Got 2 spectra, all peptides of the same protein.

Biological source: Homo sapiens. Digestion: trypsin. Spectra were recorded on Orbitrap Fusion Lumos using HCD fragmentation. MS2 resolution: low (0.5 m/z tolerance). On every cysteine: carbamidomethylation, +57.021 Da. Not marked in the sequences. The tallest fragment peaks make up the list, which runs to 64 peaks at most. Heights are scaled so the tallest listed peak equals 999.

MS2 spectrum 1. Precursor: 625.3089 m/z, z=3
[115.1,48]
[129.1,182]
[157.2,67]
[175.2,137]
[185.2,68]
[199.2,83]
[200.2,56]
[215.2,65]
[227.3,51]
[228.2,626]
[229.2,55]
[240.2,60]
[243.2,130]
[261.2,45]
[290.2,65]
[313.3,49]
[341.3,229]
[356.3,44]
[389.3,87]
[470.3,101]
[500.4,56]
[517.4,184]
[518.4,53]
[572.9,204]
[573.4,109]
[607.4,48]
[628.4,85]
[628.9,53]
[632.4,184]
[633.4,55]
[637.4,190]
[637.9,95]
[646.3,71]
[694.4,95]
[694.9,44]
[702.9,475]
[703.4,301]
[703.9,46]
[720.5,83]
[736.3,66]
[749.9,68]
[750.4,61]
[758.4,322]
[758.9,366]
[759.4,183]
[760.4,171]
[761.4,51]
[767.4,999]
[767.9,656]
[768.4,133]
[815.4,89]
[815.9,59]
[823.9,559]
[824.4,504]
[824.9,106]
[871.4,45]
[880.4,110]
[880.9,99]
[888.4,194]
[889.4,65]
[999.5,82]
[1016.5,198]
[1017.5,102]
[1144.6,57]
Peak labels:
- b1, 115.1
- y1-H2O, 157.2
- y1, 175.2
- b2, 228.2
- y2, 290.2
- a3, 313.3
- b3, 341.3
- y3, 389.3
- b4, 470.3
- y4, 517.4
- y4 isotope, 518.4
- y9^2+, 572.9
- y10-H2O^2+, 628.4
- y5, 632.4
- y5 isotope, 633.4
- y10^2+, 637.4
- y11^2+, 702.9
- y12-H2O^2+, 758.4
- y6, 760.4
- y6 isotope, 761.4
- y12^2+, 767.4
- y13^2+, 823.9
- y14^2+, 880.4
- y7, 888.4
- y7 isotope, 889.4
- y8-NH3, 999.5
- y8, 1016.5
- y8 isotope, 1017.5
- y9, 1144.6
Best candidate: [Carbamyl]-ALIEMEKQQQDQVDR
Match probability: 90%

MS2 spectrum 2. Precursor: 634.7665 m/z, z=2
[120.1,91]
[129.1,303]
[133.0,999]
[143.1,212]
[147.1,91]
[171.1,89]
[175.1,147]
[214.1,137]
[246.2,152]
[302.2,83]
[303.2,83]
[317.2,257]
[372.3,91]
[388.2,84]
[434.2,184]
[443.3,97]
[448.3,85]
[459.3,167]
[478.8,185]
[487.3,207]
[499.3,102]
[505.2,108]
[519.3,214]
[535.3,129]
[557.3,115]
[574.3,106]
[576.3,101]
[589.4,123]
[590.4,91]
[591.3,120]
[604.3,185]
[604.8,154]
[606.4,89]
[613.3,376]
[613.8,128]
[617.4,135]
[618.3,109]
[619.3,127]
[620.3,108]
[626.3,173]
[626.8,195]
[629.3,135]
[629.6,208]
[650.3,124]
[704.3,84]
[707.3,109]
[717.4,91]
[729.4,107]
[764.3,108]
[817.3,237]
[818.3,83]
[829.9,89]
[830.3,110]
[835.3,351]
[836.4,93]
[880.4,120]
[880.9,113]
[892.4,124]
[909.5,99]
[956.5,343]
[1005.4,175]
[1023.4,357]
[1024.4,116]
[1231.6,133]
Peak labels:
- y1, 133.0
- b2-H2O, 171.1
- y2, 246.2
- y3, 303.2
- b3, 317.2
- y4, 434.2
- b4, 448.3
- y5-H2O, 487.3
- y5, 505.2
- b5, 519.3
- y7, 619.3
- b6, 650.3
- b7, 707.3
- b8, 764.3
- b9-H2O, 817.3
- b9, 835.3
- b9 isotope, 836.4
- b11-H2O, 1005.4
- b11, 1023.4
- b11 isotope, 1024.4
Best candidate: MGQMAMGGAMGIN
Match probability: 99%

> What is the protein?
Non-POU domain-containing octamer-binding protein (NONO, Q15233).

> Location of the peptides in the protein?
ALIEMEKQQQDQVDR (273-287), MGQMAMGGAMGIN (384-396).

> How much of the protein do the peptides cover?
6% coverage, from 28 of 471 residues.